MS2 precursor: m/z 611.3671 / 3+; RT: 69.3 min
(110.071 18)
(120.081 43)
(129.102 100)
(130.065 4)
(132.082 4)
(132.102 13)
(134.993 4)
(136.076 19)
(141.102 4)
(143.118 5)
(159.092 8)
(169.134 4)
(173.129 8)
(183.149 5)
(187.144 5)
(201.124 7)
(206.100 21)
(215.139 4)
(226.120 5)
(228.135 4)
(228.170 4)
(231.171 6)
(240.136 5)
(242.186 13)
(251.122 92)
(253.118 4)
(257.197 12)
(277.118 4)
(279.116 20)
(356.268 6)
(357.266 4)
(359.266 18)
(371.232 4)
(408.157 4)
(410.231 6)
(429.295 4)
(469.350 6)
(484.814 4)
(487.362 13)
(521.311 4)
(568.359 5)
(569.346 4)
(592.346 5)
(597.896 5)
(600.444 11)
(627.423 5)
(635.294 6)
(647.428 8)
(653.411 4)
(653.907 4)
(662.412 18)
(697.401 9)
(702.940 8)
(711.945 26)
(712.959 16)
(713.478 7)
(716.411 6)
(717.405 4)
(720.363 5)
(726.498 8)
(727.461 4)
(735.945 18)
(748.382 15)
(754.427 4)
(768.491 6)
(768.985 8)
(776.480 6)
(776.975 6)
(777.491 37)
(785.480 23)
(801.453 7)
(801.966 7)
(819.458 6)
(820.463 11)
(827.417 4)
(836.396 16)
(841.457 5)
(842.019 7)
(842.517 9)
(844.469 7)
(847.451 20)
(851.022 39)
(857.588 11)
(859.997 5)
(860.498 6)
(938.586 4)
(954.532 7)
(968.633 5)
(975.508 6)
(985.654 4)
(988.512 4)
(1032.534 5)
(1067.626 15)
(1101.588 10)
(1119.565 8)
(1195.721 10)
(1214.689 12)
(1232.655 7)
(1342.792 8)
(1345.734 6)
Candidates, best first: {"MFEARLVQGSILKKVL": "99%"}
Formula: C84H146N22O21S; Theoretical neutral mass: 1831.0754 Da; Precursor error: +2.2 ppm; Matched intensity: 48%; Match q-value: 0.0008; Protein match: Proliferating cell nuclear antigen (PCNA, P12004); Precursor neutral mass: 1831.079 Da; Order not fixed by the main ion series: A4-R5
Peaks accounted for:
  251.122 a2
  120.081 Imm-F
  851.022 y15++
  777.491 y14++
  279.116 b2
  847.451 b7
  359.266 y3
  712.959 y13++
  748.382 b6
  242.186 LK internal
  132.102 y1
  487.362 y4
  257.197 KK internal
  600.444 y5
  857.588 y8
  842.517 y15-NH3++
  173.129 SI-CO internal
  1119.565 b10
  768.985 y14-NH3++
  801.453 b14++
  201.124 SI internal
  1232.655 b11
  842.019 y15-H2O++
  768.491 y14-H2O++
  469.350 y4-H2O
  975.508 b8
  635.294 b5
  1345.734 b12
  231.171 y2
  356.268 KKV internal
  819.458 a7
  1032.534 b9
  228.135 VQ internal
  985.654 y9
  484.814 y9-NH3++
  429.295 y8++
  357.266 y6++
  408.157 b3
  228.170 KV internal
  371.232 GSIL internal
  277.118 FE internal

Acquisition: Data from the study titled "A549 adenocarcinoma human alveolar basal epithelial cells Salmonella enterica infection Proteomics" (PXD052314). The study covers Escherichia coli and Homo sapiens. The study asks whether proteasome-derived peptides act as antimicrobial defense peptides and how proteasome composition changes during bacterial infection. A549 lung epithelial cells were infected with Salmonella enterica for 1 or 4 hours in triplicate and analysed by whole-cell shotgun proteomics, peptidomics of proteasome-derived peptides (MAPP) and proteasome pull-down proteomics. Sample details: strain: A549; material: cells. Enzyme: none (no digestion step). How were the spectra acquired? On Orbitrap Exploris 480, using HCD.